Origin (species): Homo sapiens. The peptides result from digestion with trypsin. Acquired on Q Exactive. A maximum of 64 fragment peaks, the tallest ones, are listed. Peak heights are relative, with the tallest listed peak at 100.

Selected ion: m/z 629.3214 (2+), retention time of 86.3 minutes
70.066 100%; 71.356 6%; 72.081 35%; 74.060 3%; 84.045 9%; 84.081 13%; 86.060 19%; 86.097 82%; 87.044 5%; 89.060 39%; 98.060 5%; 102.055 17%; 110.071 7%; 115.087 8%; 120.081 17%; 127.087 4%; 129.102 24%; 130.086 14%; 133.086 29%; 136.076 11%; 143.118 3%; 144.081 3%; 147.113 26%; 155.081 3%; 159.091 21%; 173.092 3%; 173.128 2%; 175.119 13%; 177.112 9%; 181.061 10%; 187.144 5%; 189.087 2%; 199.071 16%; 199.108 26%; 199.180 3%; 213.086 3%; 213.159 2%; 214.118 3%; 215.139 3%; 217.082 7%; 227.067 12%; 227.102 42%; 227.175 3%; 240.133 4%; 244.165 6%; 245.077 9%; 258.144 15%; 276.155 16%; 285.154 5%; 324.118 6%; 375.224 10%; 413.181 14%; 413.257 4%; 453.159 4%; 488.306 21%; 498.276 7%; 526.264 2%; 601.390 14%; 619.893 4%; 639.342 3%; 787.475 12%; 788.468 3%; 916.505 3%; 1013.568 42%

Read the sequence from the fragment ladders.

Precursor at m/z 629.3214 and 2+, hence neutral mass 1256.628 Da.

We read the y series from the C-terminus, starting from water plus a proton (19.018):
y1 147.113: +128.095 = K
y2 276.155: +129.042 = E
y3 375.224: +99.069 = V
y4 488.306: +113.082 = L/I
y5 601.390: +113.084 = L/I
y6 787.475: +186.085 = W
y7 916.505: +129.030 = E
y8 1013.568: +97.063 = P
The whole peptide (MH+) lies 244.07 above the last y ion, matching maybe D + E; order not shown

That gives <244.07>PEWLLVEK; these steps do not settle the rest. L is written for L/I.

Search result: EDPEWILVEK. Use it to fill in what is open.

244.07: ED, 244.070 by calculation
Whole peptide: calculated 1256.629 Da, measured 1256.628.

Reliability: 99%
Annotated peaks: imm. P at 70.07 | imm. V at 72.08 | imm. E-H2O at 84.05 | imm. K-NH3 at 84.08 | imm. L/I at 86.10 | a1 at 102.06 | y1-H2O at 129.10 | y1-NH3 at 130.09 | y1 at 147.11 | imm. W at 159.09 | int. PE-CO at 199.11 | int. IL-CO at 199.18 | int. DP at 213.09 | int. LV at 213.16 | a2 at 217.08 | b2-H2O at 227.07 | int. PE at 227.10 | int. IL at 227.18 | b2 at 245.08 | y2-H2O at 258.14 | y2 at 276.16 | b3-H2O at 324.12 | y3 at 375.22 | int. PEW at 413.18 | int. WIL at 413.26 | b4-H2O at 453.16 | y4 at 488.31 | y8-H2O²⁺ at 498.28 | int. PEWI at 526.26 | y5 at 601.39 | y6 at 787.48 | y7 at 916.51 | y8 at 1013.57